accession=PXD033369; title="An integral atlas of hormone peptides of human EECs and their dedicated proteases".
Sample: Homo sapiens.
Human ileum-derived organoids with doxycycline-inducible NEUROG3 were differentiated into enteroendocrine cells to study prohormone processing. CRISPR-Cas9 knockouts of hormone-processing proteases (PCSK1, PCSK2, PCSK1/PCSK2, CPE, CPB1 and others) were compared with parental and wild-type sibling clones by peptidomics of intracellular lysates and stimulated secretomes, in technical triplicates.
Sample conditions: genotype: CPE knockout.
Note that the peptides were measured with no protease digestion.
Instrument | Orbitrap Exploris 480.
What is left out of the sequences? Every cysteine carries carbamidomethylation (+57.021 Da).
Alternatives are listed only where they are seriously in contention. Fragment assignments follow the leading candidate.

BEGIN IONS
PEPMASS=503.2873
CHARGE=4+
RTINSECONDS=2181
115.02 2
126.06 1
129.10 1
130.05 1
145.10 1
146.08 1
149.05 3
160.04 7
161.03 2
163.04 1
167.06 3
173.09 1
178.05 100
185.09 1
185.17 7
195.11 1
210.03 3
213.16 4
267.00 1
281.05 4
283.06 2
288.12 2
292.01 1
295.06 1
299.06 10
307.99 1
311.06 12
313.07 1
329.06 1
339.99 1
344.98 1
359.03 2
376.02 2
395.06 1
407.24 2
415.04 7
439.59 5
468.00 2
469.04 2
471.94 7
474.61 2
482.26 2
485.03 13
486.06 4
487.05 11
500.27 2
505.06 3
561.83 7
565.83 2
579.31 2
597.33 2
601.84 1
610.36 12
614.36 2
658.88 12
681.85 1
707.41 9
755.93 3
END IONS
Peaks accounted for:
- 561.83: y(10)(2+)
- 610.36: y(11)(2+) +P
- 407.24: y(11)(3+)
- 658.88: y(12)(2+) +P
- 439.59: y(12)(3+)
- 707.41: y(13)(2+) +P
- 471.94: y(13)(3+)
- 755.93: y(14)(2+) +P
- 213.16: b(2) +VL
- 500.27: b(5) +TAD
- 597.33: b(6) +P
- 601.84: y(11)-NH3(2+)
- 482.26: b(5)-H2O
- 579.31: b(6)-H2O
- 185.17: a(2)
- 288.12: internal TAD
Best match: VLTADPPPPPLPAERGRRA
Conf.: good
PTMs: none
Calculated mass: 2009.1170 Da
Precursor error: +1.5 ppm
Cleavages seen: 6 of 18
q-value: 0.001
Protein: Beta-1,3-N-acetylglucosaminyltransferase lunatic fringe (LFNG, Q8NES3)
Taxon: Homo sapiens
Order not fixed by the main ion series: V1-L2, T3-D5, P10-A19